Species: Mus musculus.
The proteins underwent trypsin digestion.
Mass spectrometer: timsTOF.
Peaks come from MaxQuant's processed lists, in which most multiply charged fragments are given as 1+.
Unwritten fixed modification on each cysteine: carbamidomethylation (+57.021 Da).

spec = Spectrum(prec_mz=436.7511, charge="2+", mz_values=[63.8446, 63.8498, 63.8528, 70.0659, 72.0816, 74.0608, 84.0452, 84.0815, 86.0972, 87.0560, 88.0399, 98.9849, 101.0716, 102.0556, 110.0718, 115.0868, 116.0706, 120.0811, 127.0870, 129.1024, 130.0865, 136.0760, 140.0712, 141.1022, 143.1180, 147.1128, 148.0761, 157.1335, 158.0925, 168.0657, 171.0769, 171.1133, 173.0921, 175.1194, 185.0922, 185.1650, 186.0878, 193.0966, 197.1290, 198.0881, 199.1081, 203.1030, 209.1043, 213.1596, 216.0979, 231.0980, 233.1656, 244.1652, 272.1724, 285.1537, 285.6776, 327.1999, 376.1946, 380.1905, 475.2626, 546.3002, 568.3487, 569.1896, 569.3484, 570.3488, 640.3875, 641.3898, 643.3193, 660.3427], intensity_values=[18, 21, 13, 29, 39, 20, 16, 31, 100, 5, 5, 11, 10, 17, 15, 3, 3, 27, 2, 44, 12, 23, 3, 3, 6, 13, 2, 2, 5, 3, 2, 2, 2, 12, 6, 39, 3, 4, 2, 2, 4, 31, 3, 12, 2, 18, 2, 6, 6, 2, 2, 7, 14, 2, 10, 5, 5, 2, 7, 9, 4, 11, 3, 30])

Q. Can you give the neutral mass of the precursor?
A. The value is 871.488 Da, the product of (m/z − 1.00728) and 2.

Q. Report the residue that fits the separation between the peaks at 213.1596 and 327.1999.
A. Gap of 114.0403 observed, consistent with residue mass 114.0429 for asparagine (N).

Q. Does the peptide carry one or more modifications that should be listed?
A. No, none.

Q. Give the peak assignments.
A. 72.08 is V immonium, 86.10 is L/I immonium, 87.06 is N immonium, 158.09 is y1-NH3, 175.12 is y1, 185.17 is a2, 213.16 is b2, 285.15 is VNA internal, 327.20 is b3, 376.19 is y4, 475.26 is y5, 546.30 is y6, 643.32 is y7-NH3, 660.34 is y7

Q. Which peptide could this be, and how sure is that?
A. LVNAVGSGR [secure]

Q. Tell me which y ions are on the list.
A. y1, y4, y5, y6 and y7.